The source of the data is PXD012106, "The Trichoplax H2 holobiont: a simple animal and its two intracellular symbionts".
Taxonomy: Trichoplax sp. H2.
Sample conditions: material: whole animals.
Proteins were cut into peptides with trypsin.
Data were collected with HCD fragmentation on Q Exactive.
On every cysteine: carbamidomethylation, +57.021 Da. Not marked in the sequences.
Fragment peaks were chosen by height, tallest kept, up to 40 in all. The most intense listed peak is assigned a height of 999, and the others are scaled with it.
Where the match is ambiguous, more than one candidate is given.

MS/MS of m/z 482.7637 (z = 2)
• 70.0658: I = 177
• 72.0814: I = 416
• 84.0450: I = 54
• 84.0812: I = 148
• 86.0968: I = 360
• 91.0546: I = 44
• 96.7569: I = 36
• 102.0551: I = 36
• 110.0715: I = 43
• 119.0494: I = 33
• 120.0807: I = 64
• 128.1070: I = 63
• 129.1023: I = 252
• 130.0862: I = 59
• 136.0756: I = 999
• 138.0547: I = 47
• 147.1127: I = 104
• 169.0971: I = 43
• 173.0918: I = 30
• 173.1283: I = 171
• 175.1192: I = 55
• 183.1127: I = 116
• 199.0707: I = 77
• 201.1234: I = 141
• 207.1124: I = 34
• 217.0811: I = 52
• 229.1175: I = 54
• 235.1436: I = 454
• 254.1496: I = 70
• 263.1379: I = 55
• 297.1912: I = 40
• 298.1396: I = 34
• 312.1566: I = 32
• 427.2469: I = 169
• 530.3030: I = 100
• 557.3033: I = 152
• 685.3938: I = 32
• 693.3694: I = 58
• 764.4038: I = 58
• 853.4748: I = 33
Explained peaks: 72.0814 [imm V]; 84.0450 [imm Q-17]; 86.0968 [imm L/I]; 136.0756 [imm Y]; 173.0918 [int TA]; 173.1283 [a2]; 175.1192 [y1]; 183.1127 [b2-18]; 201.1234 [b2]; 254.1496 [b3-18]; 530.3030 [y5]; 693.3694 [y6]; 764.4038 [y7]
ID: VTAYGGQLR (very strong, 98%)
Modified residues: none
Elemental formula: C42H69N13O13
Monoisotopic mass: 963.5138 Da
Matched intensity: 53%
Bond coverage: 4 of 8